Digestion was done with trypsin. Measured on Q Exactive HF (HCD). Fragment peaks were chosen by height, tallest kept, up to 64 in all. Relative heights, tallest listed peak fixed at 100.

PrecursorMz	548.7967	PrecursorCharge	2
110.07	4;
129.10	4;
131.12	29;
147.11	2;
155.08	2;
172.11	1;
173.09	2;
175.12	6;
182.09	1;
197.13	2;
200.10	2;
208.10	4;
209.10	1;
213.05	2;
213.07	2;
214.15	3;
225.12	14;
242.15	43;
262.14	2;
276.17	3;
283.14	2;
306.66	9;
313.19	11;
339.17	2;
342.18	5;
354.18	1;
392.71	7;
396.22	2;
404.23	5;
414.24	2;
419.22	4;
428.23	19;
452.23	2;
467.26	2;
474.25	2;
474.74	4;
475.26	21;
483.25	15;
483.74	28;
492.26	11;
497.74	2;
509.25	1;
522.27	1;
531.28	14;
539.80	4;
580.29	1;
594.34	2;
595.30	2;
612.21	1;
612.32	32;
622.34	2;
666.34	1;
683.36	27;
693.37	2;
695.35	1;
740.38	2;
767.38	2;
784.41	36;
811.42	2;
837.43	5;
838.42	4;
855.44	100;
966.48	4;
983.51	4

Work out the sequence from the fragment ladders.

Given a precursor m/z of 548.7967 and a charge of 2+, the neutral mass equals 1095.579 Da.

y series (read from the C-terminus; start 19.018, water plus a proton):
y1 175.12: +156.10 = R
y2 276.17: +101.05 = T
y3 404.23: +128.06 = Q
y4 475.26: +71.03 = A
y5 612.32: +137.06 = H
y6 683.36: +71.04 = A
y7 784.41: +101.05 = T
y8 855.44: +71.03 = A
y9 983.51: +128.07 = Q
Between the last y ion and the whole peptide (MH+): 113.08 = L/I

b-ion series, N-terminus onward, starting at 1.007 (a proton):
b2 242.15: +241.14 = a gap, perhaps L/I + Q
b3 313.19: +71.04 = A
b4 414.24: +101.05 = T
b6 622.34: +208.10 = a gap, perhaps A + H
b7 693.37: +71.03 = A
Beyond the last b ion, up to the whole peptide (MH+, less water): 385.21 = a stretch that the mass alone does not identify

LQATAHAQTR is the matched peptide, and its calculated mass is 1095.579 Da. The ladders do not distinguish L from I.

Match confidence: very high, 99%
Marked peaks: imm H = 110.07, int. AT-H2O = 155.08, int. QA-CO = 172.11, int. AT = 173.09, y1 = 175.12, int. QA = 200.10, int. AH = 209.10, a2 = 214.15, b2-NH3 = 225.12, b2 = 242.15, y2 = 276.17, y5 2+ = 306.66, b3 = 313.19, y6 2+ = 342.18, y7 2+ = 392.71, b4-H2O = 396.22, y3 = 404.23, b4 = 414.24, y8-H2O 2+ = 419.22, y8 2+ = 428.23, b5-H2O = 467.26, y4 = 475.26, y9-H2O 2+ = 483.25, y9-NH3 2+ = 483.74, y9 2+ = 492.26, precursor-H2O 2+ = 539.80, a6 = 594.34, y5-NH3 = 595.30, y5 = 612.32, b6 = 622.34, y6-NH3 = 666.34, y6 = 683.36, b7 = 693.37, y7-NH3 = 767.38, y7 = 784.41, y8-H2O = 837.43, y8-NH3 = 838.42, y8 = 855.44, y9-NH3 = 966.48, y9 = 983.51